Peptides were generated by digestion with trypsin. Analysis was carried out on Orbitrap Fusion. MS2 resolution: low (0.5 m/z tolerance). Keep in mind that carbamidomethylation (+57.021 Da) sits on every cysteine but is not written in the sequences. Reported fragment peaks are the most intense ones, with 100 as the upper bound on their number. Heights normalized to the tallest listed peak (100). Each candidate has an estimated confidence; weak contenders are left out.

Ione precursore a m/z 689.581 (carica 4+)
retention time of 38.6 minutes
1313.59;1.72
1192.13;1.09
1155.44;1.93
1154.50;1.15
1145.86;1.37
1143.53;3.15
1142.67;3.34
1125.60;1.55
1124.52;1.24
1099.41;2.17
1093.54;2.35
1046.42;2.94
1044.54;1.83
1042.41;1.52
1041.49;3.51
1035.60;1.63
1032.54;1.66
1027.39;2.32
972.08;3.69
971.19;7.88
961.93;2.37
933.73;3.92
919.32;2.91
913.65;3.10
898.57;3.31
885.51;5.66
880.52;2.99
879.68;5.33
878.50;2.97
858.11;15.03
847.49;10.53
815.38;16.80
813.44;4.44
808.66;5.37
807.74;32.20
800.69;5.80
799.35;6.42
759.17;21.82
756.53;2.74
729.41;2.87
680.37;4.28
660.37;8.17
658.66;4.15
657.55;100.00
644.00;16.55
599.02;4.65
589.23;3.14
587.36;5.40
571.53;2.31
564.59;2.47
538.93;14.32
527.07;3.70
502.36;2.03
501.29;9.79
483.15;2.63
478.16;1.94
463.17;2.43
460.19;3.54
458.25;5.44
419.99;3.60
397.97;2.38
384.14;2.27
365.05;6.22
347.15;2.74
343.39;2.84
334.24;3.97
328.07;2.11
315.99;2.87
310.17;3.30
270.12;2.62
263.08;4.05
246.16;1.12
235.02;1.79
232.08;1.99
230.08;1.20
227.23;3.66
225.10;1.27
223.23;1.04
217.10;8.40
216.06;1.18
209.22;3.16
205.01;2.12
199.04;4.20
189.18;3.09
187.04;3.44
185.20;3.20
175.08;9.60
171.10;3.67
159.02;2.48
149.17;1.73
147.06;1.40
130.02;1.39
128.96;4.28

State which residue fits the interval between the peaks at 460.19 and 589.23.
The gap comes to 129.04. The residue that fits is glutamate (E), residue mass 129.04.

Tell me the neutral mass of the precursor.
It comes to 2754.295 Da, via (m/z − 1.00728) × 4.

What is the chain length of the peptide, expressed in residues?
Length: 24 residues.

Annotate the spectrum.
- y1, 175.08
- y2, 246.16
- y3, 347.15
- y4, 460.19
- y5, 589.23
- y6, 660.37
- y13^2+, 759.17
- y14^2+, 807.74
- y14^3+, 538.93
- y15^2+, 858.11
- y17^2+, 971.19
- y22^3+, 847.49
- b2, 217.10
- b5, 587.36
- b7, 815.38
- b9, 1041.49
- b10, 1142.67
- b2-H2O, 199.04
- a2, 189.18
- b9 M+1, 1042.41

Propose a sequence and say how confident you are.
  TDVDRVEPETPPEREETDAELTAR [very strong, 99%]

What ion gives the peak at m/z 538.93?
The ion observed at m/z 538.93 is y14^3+. It represents the last 14 residues (PPEREETDAELTAR), charge 3+.

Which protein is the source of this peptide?
ECF RNA polymerase sigma factor SigH (sigH, A0QTP2), residues 2 to 25.

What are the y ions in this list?
y1, y2, y3, y4, y5, y6, y13, y14, y15, y17 and y22.